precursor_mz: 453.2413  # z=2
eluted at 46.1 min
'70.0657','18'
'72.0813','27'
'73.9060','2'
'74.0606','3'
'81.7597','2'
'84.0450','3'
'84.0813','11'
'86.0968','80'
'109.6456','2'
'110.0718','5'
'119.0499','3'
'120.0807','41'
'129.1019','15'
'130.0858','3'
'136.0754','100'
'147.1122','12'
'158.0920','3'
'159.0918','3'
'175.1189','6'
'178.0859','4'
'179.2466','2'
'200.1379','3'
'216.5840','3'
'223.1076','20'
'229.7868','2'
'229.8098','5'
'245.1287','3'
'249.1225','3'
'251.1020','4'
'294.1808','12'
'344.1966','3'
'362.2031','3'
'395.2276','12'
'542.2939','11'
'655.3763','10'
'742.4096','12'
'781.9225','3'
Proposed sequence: YSLFTFK (99%)
Calculated mass: 904.4695 Da | Precursor mass error: -1.6 ppm | Share of listed intensity explained: 78% | Backbone bonds with an ion: 6 of 6 | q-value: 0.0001 | Taxon: Toxoplasma gondii | Observed mass: 904.468 Da | Order not shown by the fragments: none
Assignments:
74.06,T immonium
84.08,K-NH3 immonium
86.10,L/I immonium
120.08,F immonium
129.10,y1-H2O
130.09,y1-NH3
136.08,Y immonium
147.11,y1
223.11,a2
249.12,int. FT
251.10,b2
294.18,y2
344.20,int. LFT-H2O
362.20,int. LFT
395.23,y3
542.29,y4
655.38,y5
742.41,y6

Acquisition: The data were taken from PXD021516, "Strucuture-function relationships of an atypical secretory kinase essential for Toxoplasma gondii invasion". The specimen is from Toxoplasma gondii GT1. enzyme=trypsin. The mass spectrometer was Q Exactive Plus.